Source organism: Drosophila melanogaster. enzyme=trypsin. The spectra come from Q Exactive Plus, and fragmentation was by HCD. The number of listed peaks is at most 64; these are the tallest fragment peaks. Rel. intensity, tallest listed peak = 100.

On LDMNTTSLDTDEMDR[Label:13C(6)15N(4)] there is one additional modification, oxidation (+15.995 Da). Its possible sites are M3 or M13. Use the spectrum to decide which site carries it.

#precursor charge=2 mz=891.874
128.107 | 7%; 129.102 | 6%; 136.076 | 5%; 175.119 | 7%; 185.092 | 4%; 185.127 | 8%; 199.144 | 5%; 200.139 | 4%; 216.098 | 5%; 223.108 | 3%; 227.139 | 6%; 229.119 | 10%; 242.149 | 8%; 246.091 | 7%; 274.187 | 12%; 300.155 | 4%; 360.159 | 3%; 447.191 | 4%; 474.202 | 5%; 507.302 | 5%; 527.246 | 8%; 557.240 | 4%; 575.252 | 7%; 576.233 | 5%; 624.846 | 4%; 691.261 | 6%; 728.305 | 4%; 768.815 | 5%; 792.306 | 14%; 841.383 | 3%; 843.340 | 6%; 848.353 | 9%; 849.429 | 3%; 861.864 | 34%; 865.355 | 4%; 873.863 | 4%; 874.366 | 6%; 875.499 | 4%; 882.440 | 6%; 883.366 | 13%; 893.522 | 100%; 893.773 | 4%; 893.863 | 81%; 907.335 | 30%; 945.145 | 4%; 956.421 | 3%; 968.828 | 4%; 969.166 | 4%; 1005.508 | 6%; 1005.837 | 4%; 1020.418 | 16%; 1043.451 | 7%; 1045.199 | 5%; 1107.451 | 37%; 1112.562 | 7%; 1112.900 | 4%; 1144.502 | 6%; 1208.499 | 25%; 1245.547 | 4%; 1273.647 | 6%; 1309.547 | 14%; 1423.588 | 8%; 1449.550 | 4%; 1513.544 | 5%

Site: M13. Peptide: LDMNTTSLDTDEM[Oxidation]DR[Label:13C(6)15N(4)]. Localization to M13 is in line with y7 at 907.335, y9 at 1107.451 and y10 at 1208.499; localization to M3 is not.

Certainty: 0.99
Fragment assignments: y1 +R[Label:13C(6)15N(4)] at 185.127; y2 +D at 300.155; y3 +M[Oxidation] at 447.191; y4 +E at 576.233; y5 +D at 691.261; y6 +T at 792.306; y7 +D at 907.335; y8 +L at 1020.418; y9 +S at 1107.451; y10 +T at 1208.499; y11 +T at 1309.547; y12 +N at 1423.588; b2 +LD at 229.119; b3 +M at 360.159; b4 +N at 474.202; b5 +T at 575.252; y6-CH4SO at 728.305; y7-CH4SO at 843.340; y8-CH4SO at 956.421; y9-CH4SO at 1043.451; y10-CH4SO at 1144.502; y11-CH4SO at 1245.547; y13-H2O²⁺ at 768.815; b5-H2O at 557.240; prec-NH3²⁺ at 883.366